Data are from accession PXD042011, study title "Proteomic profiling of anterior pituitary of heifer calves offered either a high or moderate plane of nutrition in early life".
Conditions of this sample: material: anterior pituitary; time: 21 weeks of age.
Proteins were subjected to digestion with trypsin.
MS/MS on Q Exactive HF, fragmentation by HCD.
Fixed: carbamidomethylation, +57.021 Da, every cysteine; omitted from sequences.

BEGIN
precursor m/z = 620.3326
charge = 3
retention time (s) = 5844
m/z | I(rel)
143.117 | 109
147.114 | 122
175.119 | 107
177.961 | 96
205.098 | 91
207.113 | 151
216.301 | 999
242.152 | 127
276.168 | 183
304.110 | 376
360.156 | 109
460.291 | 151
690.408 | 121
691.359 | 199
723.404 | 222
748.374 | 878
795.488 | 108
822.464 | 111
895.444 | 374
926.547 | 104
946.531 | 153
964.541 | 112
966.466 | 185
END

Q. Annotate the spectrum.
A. y1 +R 175.119; y2 +T 276.168; y4 +AL 460.291; y6 +AC 691.359; y7 +G 748.374; y8 +F 895.444; y9 +A 966.466; b8 723.404; b9 +V 822.464; b11 +AA 964.541; b11-18 946.531; internal FG 205.098; internal VAA 242.152

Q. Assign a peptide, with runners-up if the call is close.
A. TGGPSPLLVAAFGACALTR
Confidence: 99%

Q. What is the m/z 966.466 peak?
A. Ion: y9. m/z: 966.466. Corresponds to the last 9 residues (AFGACALTR), charge 1+.

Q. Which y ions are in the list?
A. y1, y2, y4, y6, y7, y8 and y9.

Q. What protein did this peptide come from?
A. ATP-dependent (S)-NAD(P)H-hydrate dehydratase (NAXD, E1BNQ4), residues 278 to 296.